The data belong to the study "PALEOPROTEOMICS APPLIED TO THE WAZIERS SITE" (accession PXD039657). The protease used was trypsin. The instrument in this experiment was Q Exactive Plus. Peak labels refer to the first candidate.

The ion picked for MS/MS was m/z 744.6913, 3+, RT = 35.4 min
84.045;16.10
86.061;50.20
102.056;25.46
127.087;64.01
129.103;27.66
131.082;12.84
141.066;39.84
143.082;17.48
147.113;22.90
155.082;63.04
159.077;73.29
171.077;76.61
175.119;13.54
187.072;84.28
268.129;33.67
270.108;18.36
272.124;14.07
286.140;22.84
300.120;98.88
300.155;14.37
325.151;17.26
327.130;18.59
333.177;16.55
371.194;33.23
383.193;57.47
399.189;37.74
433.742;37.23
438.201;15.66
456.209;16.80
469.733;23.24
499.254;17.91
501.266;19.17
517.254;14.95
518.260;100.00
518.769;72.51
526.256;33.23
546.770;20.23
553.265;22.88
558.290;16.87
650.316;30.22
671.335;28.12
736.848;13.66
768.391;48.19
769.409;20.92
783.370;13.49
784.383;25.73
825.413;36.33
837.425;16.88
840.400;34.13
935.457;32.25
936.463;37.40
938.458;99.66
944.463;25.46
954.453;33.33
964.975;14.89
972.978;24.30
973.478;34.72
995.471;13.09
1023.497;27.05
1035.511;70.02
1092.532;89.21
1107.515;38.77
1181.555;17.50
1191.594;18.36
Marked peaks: 84.045 -> imm(E-H2O) | 102.056 -> imm(E) | 127.087 -> int. GP-CO | 129.103 -> y1-H2O+ | 143.082 -> int. GP[+15.9949]-CO | 147.113 -> y1+ | 155.082 -> int. GP | 159.077 -> a2+ | 171.077 -> int. GP[+15.9949] | 187.072 -> b2+ | 268.129 -> int. GPP[+15.9949] | 270.108 -> b3-H2O+ | 272.124 -> int. TGP[+15.9949] | 286.140 -> int. GEV | 300.120 -> int. P[+15.9949]GE | 325.151 -> int. GPP[+15.9949]G | 327.130 -> b4-H2O+ | 333.177 -> y3+ | 383.193 -> int. EVGP | 399.189 -> int. P[+15.9949]GEV | 438.201 -> int. P[+15.9949]GPP[+15.9949]G | 456.209 -> int. P[+15.9949]GEVG | 469.733 -> y10++ | 501.266 -> y5+ | 518.260 -> y11++ | 546.770 -> y12++ | 553.265 -> int. P[+15.9949]GEVGP | 558.290 -> y6+ | 671.335 -> y7+ | 736.848 -> y16-H2O++ | 768.391 -> y8+ | 825.413 -> y9+ | 935.457 -> y20-H2O++ | 938.458 -> y10+ | 944.463 -> y20++ | 972.978 -> y21++ | 973.478 -> y21++ isotope | 1023.497 -> y22++ | 1035.511 -> y11+ | 1092.532 -> y12+ | 1191.594 -> y13+
Likeliest peptide: GETGP[+15.9949]AGRP[+15.9949]GEVGPP[+15.9949]GPP[+15.9949]GPAGEK (confidence 0.65)
Neutral mass: 2231.052 Da